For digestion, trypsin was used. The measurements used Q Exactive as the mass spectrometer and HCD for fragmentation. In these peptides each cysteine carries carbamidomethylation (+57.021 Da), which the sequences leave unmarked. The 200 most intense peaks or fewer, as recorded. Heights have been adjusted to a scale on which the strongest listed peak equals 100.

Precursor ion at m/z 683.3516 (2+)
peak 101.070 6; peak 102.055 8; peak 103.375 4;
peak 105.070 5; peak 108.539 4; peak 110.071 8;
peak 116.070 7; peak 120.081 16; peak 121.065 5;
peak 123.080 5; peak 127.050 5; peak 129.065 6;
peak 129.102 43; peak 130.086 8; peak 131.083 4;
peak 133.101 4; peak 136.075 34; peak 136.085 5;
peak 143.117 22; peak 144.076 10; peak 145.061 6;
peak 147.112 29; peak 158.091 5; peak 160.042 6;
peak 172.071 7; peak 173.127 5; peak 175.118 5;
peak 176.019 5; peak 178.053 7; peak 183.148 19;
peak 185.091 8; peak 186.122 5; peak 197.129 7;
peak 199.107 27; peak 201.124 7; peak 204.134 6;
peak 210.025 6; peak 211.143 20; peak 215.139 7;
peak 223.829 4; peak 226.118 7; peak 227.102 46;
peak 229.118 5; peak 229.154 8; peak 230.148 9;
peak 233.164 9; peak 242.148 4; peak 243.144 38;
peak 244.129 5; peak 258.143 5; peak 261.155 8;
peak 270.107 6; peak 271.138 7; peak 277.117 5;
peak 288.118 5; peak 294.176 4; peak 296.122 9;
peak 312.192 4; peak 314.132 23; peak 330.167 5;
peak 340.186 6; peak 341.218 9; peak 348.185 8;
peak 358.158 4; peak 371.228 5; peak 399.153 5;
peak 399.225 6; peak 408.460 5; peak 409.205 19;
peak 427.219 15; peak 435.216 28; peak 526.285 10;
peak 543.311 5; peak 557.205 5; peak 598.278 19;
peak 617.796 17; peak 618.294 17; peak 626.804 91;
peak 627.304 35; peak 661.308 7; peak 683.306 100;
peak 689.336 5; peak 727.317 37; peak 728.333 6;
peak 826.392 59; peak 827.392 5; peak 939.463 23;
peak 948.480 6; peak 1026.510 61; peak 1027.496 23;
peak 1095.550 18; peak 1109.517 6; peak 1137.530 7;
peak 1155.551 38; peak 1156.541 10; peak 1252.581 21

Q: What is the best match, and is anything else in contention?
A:
* IPESIVEYSSNK | 99%

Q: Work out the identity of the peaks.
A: 102.055 [E immonium] | 129.102 [y1-H2O] | 130.086 [y1-NH3] | 136.075 [Y immonium] | 147.112 [y1] | 173.127 [internal SI-CO] | 183.148 [a2] | 199.107 [internal PE-CO] | 201.124 [internal SI] | 211.143 [b2] | 227.102 [internal PE] | 229.118 [internal VE] | 243.144 [y2-H2O] | 244.129 [y2-NH3] | 261.155 [y2] | 296.122 [internal PES-H2O] | 312.192 [a3] | 314.132 [internal PES] | 330.167 [internal ESI] | 340.186 [b3] | 348.185 [y3] | 399.225 [a4] | 409.205 [b4-H2O] | 427.219 [b4] | 435.216 [y4] | 526.285 [internal PESIV] | 598.278 [y5] | 617.796 [y11-H2O++] | 618.294 [y11-H2O++ 13C] | 626.804 [y11++] | 627.304 [y11++ 13C] | 727.317 [y6] | 826.392 [y7] | 827.392 [y7 13C] | 939.463 [y8] | 1026.510 [y9] | 1137.530 [y10-H2O] | 1155.551 [y10] | 1252.581 [y11]

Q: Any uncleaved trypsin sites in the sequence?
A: It has none.

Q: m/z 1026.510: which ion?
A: The identity of the m/z 1026.510 peak is y9: the last 9 residues (SIVEYSSNK), charge 1+.